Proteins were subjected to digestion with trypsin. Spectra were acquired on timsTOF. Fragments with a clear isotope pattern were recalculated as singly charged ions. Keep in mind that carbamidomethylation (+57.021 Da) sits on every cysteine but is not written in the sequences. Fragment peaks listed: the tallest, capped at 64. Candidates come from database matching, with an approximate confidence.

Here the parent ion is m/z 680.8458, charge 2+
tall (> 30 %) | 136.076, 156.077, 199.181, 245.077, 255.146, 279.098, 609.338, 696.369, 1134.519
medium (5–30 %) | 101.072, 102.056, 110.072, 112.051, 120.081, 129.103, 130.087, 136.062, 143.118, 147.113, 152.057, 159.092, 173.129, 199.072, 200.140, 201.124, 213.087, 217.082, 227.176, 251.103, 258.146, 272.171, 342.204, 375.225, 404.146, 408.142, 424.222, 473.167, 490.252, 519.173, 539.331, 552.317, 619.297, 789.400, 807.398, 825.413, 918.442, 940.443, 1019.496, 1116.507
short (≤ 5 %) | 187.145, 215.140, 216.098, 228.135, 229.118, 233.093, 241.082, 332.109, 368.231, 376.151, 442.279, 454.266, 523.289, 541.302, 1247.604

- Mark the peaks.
  y1 147.113 | y3 375.225 | y4 490.252 | y5 619.297 | y7 789.400 | y8 918.442 | y9 1019.496 | y10 1134.519 | y11 1247.604 | b2 227.176 | b3 342.204 | y1-H2O 129.103 | y1-NH3 130.087 | y2-H2O 258.146 | y10-H2O 1116.507 | a2 199.181 | E immonium 102.056

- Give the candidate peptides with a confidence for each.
  LLDTEGLEDVEK, 99%

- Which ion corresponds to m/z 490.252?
  Peak m/z 490.252 -> y4: the last 4 residues (DVEK), charge 1+.

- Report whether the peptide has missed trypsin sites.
  There are none.